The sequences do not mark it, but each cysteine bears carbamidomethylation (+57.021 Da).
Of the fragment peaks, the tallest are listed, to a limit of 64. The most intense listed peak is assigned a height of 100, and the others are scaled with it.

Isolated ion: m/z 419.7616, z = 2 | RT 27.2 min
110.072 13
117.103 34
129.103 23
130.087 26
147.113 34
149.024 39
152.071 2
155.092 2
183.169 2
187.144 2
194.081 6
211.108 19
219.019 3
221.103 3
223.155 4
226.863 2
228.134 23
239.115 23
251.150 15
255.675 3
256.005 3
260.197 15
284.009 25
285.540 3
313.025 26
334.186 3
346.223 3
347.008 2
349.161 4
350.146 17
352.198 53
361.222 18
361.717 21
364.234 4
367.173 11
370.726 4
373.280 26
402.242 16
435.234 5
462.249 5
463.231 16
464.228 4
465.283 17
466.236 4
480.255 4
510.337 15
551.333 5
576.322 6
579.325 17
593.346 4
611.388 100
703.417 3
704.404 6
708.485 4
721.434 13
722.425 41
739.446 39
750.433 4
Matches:
1. VQTHLIK - secure, 99%
Modifications: none
Molecular formula: C38H67N11O10
Calculated mass: 837.5072 Da
Precursor mass error: +1.7 ppm
Explained intensity: 71%
Backbone bonds with an ion: 6 of 6
Species: Homo sapiens
Labelled peaks: [(110.072, "immonium H"), (129.103, "y_1-H2O"), (130.087, "y_1-NH3"), (147.113, "y_1"), (211.108, "b_2-NH3"), (221.103, "internal-TH-H2O"), (223.155, "internal-HL-CO"), (228.134, "b_2"), (239.115, "internal-TH"), (251.150, "internal-HL"), (255.675, "y_4(2+)"), (260.197, "y_2"), (334.186, "internal-THL-H2O"), (349.161, "internal-QTH-H2O"), (352.198, "internal-THL"), (361.222, "y_6-H2O(2+)"), (361.717, "y_6-NH3(2+)"), (364.234, "internal-HLI"), (367.173, "internal-QTH"), (373.280, "y_3"), (465.283, "internal-THLI"), (466.236, "b_4"), (480.255, "internal-QTHL"), (510.337, "y_4"), (551.333, "a_5"), (579.325, "b_5"), (611.388, "y_5"), (721.434, "y_6-H2O"), (722.425, "y_6-NH3"), (739.446, "y_6")]

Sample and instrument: The sample was prepared from Homo sapiens. Cleavage enzyme: trypsin. Fragmentation technique: HCD.